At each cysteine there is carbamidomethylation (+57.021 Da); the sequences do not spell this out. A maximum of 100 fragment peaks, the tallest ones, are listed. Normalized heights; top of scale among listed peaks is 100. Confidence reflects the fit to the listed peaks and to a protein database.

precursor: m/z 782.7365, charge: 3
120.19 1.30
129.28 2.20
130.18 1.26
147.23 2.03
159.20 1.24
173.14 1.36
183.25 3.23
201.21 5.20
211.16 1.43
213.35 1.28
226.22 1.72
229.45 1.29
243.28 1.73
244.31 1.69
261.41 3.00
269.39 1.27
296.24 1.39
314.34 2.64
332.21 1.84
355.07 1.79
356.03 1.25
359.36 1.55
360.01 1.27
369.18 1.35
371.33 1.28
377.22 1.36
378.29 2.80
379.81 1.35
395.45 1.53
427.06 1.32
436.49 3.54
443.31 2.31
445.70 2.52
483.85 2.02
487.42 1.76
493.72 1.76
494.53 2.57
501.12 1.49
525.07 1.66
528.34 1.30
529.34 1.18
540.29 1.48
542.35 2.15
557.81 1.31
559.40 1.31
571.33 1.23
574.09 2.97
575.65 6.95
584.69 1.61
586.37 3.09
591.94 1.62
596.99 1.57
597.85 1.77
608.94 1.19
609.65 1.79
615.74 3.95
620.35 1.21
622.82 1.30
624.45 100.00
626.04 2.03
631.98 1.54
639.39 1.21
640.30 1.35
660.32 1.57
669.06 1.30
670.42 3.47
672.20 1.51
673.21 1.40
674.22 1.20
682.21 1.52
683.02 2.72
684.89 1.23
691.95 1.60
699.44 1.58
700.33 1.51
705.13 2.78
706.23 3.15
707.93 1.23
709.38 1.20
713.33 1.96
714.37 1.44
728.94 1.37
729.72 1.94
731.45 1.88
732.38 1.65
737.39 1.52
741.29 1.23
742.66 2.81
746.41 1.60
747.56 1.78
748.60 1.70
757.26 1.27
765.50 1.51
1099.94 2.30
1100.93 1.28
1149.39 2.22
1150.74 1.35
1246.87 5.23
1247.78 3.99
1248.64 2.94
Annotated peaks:
y1-H2O	129.28
y1	147.23
b2-H2O	183.25
b2	201.21
y2	261.41
b3	314.34
b4	443.31
y10 2+	575.65
y11	1246.87
y11 isotope	1247.78
Call: SLIEQCSAPLPPSIFMELANK as its M+1 isotope
Probability correct: 90%
Runners-up: -
Modified residues: only the fixed ones
Elemental formula: C104H169N25O32S2
Calculated monoisotopic mass: 2344.1807 Da
Matched intensity: 13%

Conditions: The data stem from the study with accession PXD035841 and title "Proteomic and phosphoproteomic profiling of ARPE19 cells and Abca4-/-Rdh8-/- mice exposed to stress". The study covers Homo sapiens and Mus musculus. Proteolysis: trypsin. Spectra were acquired by HCD fragmentation; the instrument was Orbitrap Fusion Lumos. Low-resolution MS/MS; allow 0.5 m/z on fragment masses.